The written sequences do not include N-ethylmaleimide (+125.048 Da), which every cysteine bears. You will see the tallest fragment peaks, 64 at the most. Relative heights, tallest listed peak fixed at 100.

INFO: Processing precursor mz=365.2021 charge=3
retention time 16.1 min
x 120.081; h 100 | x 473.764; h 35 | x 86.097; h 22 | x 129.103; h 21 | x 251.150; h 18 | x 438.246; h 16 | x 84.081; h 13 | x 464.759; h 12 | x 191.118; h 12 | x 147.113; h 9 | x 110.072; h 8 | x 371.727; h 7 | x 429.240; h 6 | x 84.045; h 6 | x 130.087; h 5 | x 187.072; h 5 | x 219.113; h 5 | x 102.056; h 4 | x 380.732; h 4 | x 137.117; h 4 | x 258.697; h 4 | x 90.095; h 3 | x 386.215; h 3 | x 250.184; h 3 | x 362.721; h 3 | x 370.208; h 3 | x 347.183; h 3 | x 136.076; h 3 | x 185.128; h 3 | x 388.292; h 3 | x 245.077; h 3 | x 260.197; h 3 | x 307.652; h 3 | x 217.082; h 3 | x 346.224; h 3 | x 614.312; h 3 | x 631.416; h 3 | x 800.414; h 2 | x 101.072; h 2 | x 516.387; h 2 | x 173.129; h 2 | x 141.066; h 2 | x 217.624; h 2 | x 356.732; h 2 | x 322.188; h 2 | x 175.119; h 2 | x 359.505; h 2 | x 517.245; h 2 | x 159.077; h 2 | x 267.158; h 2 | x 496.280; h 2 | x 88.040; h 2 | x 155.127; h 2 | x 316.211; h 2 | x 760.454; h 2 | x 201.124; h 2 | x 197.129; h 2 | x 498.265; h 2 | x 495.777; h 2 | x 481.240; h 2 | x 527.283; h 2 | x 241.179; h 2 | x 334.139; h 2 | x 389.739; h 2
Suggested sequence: FADEDKKLK
Assignment confidence: almost certain
Modified residues: none; Formula: C49H80N12O16; Explained intensity: 76%; Bond coverage: 8 of 8; Measured neutral mass: 1092.584 Da; Stretches of unproven order: none
Marked peaks: 147.113 = y1+ +K; 260.197 = y2+ +L; 388.292 = y3+ +K; 516.387 = y4+ +K; 258.697 = y4++; 631.416 = y5+ +D; 316.211 = y5++; 760.454 = y6+ +E; 380.732 = y6++; 438.246 = y7++ +D; 473.764 = y8++ +A; 219.113 = b2+ +FA; 334.139 = b3+ +D; 129.103 = y1-H2O+; 130.087 = y1-NH3+; 250.184 = y4-NH3++; 371.727 = y6-H2O++; 429.240 = y7-H2O++; 464.759 = y8-H2O++; 191.118 = a2+; 159.077 = internal AD-CO; 187.072 = internal AD; 217.082 = internal DE-CO; 245.077 = internal DE; 84.045 = immonium E-H2O; 84.081 = immonium K-NH3; 86.097 = immonium L/I; 88.040 = immonium D; 102.056 = immonium E; 120.081 = immonium F

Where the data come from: Sample: Drosophila melanogaster. Proteins were proteolysed with trypsin. The instrument in this experiment was Q Exactive Plus; ions were fragmented by HCD.